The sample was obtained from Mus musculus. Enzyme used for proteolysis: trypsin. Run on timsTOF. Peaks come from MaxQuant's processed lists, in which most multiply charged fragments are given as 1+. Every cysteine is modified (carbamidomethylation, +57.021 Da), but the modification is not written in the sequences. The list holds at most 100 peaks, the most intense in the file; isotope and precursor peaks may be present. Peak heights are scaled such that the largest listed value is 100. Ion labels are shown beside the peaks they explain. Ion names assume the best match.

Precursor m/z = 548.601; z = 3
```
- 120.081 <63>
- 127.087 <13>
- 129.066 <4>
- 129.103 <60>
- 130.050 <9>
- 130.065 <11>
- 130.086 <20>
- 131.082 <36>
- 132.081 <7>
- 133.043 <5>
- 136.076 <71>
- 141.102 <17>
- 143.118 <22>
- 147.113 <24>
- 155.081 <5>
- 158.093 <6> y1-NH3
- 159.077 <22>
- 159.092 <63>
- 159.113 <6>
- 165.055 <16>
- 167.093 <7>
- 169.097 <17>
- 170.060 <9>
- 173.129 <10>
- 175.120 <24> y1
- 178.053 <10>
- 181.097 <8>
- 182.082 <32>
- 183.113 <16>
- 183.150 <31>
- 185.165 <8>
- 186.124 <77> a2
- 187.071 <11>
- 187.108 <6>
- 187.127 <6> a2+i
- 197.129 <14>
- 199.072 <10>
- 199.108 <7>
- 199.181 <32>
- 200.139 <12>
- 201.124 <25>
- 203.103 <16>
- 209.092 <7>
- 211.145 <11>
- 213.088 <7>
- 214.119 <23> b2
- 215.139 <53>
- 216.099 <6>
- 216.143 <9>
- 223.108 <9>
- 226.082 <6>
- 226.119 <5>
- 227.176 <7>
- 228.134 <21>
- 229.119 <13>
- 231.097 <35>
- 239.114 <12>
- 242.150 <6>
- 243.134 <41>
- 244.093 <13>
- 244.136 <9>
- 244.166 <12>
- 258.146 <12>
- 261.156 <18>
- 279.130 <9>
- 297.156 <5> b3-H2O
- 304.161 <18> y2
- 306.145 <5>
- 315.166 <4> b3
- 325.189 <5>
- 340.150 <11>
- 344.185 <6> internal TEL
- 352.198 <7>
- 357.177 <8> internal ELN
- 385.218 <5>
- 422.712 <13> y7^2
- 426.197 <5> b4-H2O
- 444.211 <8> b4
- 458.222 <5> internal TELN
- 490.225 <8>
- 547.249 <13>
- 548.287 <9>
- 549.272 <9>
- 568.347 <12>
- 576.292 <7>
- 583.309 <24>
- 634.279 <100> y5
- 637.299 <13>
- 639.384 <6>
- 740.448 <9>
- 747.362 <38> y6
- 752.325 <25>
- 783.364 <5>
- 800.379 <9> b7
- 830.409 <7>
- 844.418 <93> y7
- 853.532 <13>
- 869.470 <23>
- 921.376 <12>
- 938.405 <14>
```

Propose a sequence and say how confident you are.
NVTELNEPLSNEER
P(correct): 99%